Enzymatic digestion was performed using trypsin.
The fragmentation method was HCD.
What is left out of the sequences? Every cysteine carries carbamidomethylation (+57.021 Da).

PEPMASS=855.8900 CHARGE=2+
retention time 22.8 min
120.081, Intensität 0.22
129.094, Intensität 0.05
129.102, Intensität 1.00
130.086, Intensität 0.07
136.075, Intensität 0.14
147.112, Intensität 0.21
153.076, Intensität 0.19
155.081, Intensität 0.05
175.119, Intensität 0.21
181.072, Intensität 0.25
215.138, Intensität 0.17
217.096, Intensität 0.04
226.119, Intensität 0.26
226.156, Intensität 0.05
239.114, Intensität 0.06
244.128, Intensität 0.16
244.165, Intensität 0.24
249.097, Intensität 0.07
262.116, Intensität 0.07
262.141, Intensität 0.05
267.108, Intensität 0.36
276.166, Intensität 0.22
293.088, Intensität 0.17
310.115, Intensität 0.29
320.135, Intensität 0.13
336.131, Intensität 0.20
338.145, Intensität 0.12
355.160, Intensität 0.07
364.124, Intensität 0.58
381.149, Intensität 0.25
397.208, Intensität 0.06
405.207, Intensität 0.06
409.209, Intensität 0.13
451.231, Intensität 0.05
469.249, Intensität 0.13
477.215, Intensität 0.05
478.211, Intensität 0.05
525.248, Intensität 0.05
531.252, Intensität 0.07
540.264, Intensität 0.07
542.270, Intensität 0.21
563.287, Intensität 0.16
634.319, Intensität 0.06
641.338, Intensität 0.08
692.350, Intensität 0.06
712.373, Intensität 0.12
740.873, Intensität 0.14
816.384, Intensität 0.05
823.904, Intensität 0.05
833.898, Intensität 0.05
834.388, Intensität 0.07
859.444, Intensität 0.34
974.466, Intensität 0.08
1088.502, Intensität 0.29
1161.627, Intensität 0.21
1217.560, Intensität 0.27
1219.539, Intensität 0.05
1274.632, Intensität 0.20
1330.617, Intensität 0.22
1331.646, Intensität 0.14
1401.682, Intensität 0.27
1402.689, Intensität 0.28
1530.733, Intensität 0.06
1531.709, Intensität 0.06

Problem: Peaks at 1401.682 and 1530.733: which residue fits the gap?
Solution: The distance between the peaks is 129.051, which fits the residue mass of glutamate (E), 129.043.

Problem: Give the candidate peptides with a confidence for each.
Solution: [+43.0058]-HEALENDFAVHETR, probability 90%

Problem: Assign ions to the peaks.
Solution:
- y1, 175.119
- y2, 276.166
- y3, 405.207
- y4, 542.270
- y5, 641.338
- y6, 712.373
- y7, 859.444
- y8, 974.466
- y9, 1088.502
- y10, 1217.560
- y11, 1330.617
- y12, 1401.682
- y13, 1530.733
- b1, 181.072
- b2, 310.115
- b3, 381.149
- y4-NH3, 525.248
- a1, 153.076
- Imm-F, 120.081
- y12 isotope, 1402.689

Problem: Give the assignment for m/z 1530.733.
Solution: m/z 1530.733 is identified as y13, representing the last 13 residues (EALENDFAVHETR), charge 1+.

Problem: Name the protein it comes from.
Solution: Spectrin alpha chain, erythrocytic 1 (SPTA1, P02549), residues 1861 to 1874.